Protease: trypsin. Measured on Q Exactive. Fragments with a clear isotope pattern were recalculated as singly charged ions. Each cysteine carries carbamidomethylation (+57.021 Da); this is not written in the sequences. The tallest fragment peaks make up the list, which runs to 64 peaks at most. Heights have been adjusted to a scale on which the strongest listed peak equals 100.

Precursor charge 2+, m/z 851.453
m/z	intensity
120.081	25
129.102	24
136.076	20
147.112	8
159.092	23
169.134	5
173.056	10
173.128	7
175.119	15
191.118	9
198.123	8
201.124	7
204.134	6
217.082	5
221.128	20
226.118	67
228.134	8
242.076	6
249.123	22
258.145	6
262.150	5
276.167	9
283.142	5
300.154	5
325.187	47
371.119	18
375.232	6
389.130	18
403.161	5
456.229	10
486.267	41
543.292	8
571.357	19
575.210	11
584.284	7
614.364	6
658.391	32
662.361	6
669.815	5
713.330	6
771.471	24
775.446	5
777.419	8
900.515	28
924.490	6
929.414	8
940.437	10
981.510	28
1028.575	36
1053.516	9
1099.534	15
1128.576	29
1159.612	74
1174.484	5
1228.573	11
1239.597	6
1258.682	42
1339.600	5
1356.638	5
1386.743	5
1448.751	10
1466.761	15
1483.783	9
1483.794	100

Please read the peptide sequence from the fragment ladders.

The precursor ion at m/z 851.453 carries charge 2+, so its neutral mass is 1700.891 Da.

Take water plus a proton (19.018) as the start and read the y series from the C-terminus:
y1 175.119: +156.101 = R
y2 276.167: +101.048 = T
y3 375.232: +99.065 = V
y5 571.357: +196.125 = a gap that may be P + V (this step gives no order)
y6 658.391: +87.034 = S
y7 771.471: +113.080 = L/I
y8 900.515: +129.044 = E
y9 1028.575: +128.060 = Q
y10 1159.612: +131.037 = M
y11 1258.682: +99.070 = V
y12 1386.743: +128.061 = Q
y13 1483.794: +97.051 = P
The whole peptide (MH+) lies 218.10 above the last y ion, matching a gap that may be A + F (this step gives no order)

Putting the steps together: <gap 218.10>PQVMQELS<gap 196.125>VTR. This is not a full sequence. Read L as L or I.

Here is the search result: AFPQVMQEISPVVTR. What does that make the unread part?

The gap of 218.10 is AF, calculated 218.106.
The gap of 196.125 is PV, calculated 196.121.
Its calculated mass is 1700.892 Da, and the precursor gives 1700.891.

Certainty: confident
Peaks accounted for: 175.12 = y(1), 276.17 = y(2), 375.23 = y(3), 571.36 = y(5), 658.39 = y(6), 771.47 = y(7), 900.52 = y(8), 1028.58 = y(9), 1159.61 = y(10), 1258.68 = y(11), 1386.74 = y(12), 1483.79 = y(13), 543.29 = b(5), 1466.76 = y(13)-NH3, 191.12 = a(2), 173.13 = internal-IS-CO, 198.12 = internal-PQ-CO, 201.12 = internal-IS, 226.12 = internal-PQ, 228.13 = internal-QV, 325.19 = internal-PQV, 456.23 = internal-PQVM, 584.28 = internal-PQVMQ, 713.33 = internal-PQVMQE, 120.08 = Imm-F